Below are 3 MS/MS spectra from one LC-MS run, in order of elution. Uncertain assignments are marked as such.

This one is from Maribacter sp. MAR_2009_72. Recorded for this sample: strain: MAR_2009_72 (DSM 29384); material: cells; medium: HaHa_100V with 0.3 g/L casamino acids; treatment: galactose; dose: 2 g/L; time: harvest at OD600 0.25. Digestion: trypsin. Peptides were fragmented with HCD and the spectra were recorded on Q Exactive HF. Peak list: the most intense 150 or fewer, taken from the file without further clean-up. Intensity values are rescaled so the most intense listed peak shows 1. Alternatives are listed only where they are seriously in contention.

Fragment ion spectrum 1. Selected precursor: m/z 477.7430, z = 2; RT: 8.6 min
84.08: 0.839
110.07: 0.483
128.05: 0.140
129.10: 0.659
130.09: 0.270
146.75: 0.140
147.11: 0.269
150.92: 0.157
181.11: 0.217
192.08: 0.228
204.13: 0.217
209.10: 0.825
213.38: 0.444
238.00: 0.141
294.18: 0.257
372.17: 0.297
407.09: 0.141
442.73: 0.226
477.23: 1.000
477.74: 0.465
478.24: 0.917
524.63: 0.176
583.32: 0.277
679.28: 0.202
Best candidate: AHYAEVHK
Confidence: 50%
Fragment annotation:
84.08 K-NH3 immonium
110.07 H immonium
129.10 y1-H2O
130.09 y1-NH3
147.11 y1
181.11 a2
209.10 b2
372.17 b3
477.74 prec++
583.32 y5

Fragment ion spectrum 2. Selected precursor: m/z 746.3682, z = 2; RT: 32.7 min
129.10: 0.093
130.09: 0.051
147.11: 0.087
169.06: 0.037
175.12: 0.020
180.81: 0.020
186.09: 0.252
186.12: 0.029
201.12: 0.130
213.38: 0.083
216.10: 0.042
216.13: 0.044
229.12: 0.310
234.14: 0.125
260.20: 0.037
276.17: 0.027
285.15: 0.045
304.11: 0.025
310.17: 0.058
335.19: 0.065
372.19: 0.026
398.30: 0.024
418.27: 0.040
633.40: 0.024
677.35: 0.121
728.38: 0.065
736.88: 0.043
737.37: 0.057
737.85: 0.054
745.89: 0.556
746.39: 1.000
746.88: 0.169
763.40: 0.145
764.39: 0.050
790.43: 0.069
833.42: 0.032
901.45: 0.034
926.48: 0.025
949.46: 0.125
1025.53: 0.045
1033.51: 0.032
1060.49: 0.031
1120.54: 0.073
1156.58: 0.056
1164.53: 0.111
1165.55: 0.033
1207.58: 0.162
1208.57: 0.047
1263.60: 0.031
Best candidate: ANVSSDQLGSDAISK
Confidence: 99%
PTMs: none
Calculated monoisotopic mass: 1490.7213 Da
Cleavages seen: 9 of 14
Fragment annotation:
129.10 y1-H2O
130.09 y1-NH3
147.11 y1
169.06 b2-NH3
186.09 b2
201.12 IS internal
216.13 y2-H2O
234.14 y2
285.15 b3
372.19 b4
418.27 y4
677.35 y7
737.37 prec-H2O++
737.85 prec-NH3++
790.43 y8
901.45 y9-NH3
1033.51 y10
1120.54 y11
1207.58 y12

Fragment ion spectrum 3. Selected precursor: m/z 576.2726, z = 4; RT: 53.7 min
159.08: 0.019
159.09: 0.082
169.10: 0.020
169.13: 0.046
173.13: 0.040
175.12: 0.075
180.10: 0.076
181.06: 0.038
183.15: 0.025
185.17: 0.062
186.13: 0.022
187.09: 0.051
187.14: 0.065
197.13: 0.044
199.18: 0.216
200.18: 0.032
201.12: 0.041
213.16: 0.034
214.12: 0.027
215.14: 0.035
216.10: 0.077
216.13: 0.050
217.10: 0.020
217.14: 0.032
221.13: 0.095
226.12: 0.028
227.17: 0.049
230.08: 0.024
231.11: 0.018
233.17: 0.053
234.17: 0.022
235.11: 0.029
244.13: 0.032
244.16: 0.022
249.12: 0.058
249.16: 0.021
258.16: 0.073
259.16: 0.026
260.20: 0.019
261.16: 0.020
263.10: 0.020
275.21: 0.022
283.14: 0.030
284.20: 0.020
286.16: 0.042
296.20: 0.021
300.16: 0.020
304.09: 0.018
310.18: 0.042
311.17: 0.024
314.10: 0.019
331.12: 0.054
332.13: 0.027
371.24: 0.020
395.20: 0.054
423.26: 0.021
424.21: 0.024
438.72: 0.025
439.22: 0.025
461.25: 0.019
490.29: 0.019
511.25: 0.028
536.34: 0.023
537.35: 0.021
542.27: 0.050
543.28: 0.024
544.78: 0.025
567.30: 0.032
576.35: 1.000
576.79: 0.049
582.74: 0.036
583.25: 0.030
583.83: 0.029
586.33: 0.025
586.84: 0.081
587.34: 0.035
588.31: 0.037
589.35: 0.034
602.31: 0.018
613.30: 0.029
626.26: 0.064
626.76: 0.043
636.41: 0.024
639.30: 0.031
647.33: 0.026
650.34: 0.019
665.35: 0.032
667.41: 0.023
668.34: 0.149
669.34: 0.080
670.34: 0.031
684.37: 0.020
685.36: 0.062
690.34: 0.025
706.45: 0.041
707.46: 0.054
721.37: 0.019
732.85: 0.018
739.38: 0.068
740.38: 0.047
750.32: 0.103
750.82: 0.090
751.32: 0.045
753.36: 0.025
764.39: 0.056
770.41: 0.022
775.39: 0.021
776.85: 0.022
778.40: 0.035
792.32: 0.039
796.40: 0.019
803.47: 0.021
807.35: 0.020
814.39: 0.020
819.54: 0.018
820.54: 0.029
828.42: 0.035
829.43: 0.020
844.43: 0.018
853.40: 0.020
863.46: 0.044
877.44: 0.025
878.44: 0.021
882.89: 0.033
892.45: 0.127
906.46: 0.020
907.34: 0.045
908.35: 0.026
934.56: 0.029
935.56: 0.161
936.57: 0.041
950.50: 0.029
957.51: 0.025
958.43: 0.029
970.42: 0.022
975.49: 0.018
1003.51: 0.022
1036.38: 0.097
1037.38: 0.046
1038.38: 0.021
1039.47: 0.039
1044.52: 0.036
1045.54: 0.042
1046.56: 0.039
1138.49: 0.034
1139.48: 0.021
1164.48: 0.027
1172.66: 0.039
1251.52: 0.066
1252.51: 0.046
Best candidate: unidentified